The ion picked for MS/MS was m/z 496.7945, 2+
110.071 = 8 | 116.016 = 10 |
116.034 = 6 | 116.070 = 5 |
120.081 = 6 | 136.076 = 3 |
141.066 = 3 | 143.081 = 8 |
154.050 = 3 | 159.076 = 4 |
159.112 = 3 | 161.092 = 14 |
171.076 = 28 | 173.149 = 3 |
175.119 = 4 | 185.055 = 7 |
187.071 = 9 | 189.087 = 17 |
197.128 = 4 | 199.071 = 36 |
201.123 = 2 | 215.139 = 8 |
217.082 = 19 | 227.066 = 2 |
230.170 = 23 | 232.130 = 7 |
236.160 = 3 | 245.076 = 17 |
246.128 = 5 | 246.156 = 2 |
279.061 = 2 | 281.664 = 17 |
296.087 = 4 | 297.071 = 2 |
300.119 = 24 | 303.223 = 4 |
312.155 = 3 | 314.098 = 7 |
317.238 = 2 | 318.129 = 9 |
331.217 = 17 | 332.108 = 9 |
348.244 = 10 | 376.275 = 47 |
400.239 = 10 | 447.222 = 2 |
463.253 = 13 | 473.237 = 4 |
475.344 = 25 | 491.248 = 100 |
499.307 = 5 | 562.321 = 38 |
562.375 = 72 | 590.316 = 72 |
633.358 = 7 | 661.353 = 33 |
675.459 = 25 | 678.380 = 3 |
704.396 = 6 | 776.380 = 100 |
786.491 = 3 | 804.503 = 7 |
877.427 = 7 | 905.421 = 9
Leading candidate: TSELSVK[TMT6plex]
Reliability: very strong
Close rivals: none
Modified residues: a TMT 6/10/11-plex tag on K7; Chemical formula: C40[13C]4H78N9[15N]O15; Theoretical neutral mass: 991.5753 Da; Intensity explained: 30%; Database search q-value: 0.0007; Protein match: Vitamin D-binding protein (Gc, P21614); Residues: 88-94; Precursor neutral mass: 991.574 Da; Stretches of unproven order: T1-S2
Assignments: a2 (161.092) | b2-18 (171.076) | b2 (189.087) | tag ion (230.170) | b3-18 (300.119) | b3 (318.129) | y1 (376.275) | y2 (475.344) | y3 (562.375) | y4 (675.459) | y5-18 (786.491) | y5 (804.503)

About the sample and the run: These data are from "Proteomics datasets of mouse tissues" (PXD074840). Organism of origin: Mus musculus. Conditions of this sample: strain: C57BL/6N; sex: male and female mixed in TMT set. Protein cleavage by trypsin. Spectra were recorded on Orbitrap Exploris 240 using HCD fragmentation.